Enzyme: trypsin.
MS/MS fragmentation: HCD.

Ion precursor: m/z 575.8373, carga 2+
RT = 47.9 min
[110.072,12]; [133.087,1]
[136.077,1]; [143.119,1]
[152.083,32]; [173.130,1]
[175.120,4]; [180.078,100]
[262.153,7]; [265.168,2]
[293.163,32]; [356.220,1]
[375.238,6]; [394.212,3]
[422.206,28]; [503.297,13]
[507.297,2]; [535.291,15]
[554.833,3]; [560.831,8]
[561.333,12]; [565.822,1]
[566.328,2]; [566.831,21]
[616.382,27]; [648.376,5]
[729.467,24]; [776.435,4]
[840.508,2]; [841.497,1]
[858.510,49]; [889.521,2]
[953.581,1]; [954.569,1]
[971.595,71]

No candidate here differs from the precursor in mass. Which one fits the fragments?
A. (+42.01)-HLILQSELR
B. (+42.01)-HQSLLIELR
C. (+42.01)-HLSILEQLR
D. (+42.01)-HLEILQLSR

D

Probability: 99%
Ions assigned: 110.072 Imm-H, 152.083 a(1), 175.120 y(1), 180.078 b(1), 262.153 y(2), 265.168 a(2), 293.163 b(2), 356.220 int LEI, 375.238 y(3), 394.212 a(3), 422.206 b(3), 503.297 y(4), 507.297 a(4), 535.291 b(4), 566.831 precursor-H2O++, 616.382 y(5), 648.376 b(5), 729.467 y(6), 776.435 b(6), 840.508 y(7)-H2O, 858.510 y(7), 889.521 b(7), 953.581 y(8)-H2O, 954.569 y(8)-NH3, 971.595 y(8)